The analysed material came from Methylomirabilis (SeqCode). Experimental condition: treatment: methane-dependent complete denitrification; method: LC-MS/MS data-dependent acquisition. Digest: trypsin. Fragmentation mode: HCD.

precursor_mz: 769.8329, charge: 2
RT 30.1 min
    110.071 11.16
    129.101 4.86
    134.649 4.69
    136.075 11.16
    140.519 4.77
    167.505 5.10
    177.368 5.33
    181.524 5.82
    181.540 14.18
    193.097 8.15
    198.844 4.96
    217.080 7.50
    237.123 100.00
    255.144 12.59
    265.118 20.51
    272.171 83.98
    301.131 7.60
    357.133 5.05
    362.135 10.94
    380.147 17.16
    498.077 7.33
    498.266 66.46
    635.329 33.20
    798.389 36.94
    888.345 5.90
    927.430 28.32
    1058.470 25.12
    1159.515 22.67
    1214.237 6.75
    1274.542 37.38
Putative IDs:
- TYDTMEYHPEPR	99%
Modifications: none
Molecular formula: C67H95N17O23S
Matched intensity: 87%
Backbone bonds with an ion: 8 of 11
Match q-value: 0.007
Measured neutral mass: 1537.651 Da
Ions assigned: 237.123 a2 | 272.171 y2 | 498.266 y4 | 1274.542 y10 | 798.389 y6 | 635.329 y5 | 927.430 y7 | 1058.470 y8 | 1159.515 y9 | 265.118 b2 | 380.147 b3 | 255.144 y2-NH3 | 136.075 Imm-Y | 110.071 Imm-H | 362.135 b3-H2O | 301.131 int YH | 217.080 int DT